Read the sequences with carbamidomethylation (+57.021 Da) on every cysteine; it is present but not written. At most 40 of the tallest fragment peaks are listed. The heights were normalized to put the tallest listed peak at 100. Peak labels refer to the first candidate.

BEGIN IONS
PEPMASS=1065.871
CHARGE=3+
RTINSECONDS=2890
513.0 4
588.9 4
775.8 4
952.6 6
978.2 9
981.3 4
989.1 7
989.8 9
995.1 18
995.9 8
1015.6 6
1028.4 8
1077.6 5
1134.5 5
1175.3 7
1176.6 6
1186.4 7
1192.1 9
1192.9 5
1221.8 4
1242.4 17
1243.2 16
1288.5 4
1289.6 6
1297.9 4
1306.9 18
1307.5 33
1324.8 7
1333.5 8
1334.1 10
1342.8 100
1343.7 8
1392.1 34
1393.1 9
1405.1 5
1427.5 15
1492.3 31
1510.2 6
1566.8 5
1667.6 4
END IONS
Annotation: 1175.3 = y10; 1566.8 = y13 +YLD; 978.2 = y16++ +MEK; 1134.5 = y19++ +EAL; 1192.1 = y20++ +D; 1242.4 = y21++ +T; 1307.5 = y22++ +E; 1342.8 = y23++ +A; 1392.1 = y24++ +V; 1427.5 = y25++ +A; 1492.3 = y26++ +E; 995.1 = y26+++; 1297.9 = y22-H2O++; 1333.5 = y23-H2O++
Likeliest peptide: LVEAVAETDEALMEKYLDGEEITKEELK (probable, 90%)
PTMs: none; Monoisotopic mass: 3194.5792 Da; Matched intensity: 62%; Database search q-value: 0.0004; Source protein: Elongation factor G (fusA, A0A2T5IP98); Position in protein: 215-242; Observed mass: 3194.591 Da

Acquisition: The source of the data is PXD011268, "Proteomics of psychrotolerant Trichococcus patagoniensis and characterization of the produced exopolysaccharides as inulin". The sample originates from Trichococcus patagoniensis. Recorded for this sample: strain: DSM 18806T; material: cells; treatment: growth at 30 °C; extract: French press lysate, in-gel tryptic digest; fraction: gel slice c. Digestion of the proteins employed trypsin. Fragmentation was carried out by CID, with LTQ Orbitrap as the instrument. MS2 resolution: low (0.5 m/z tolerance).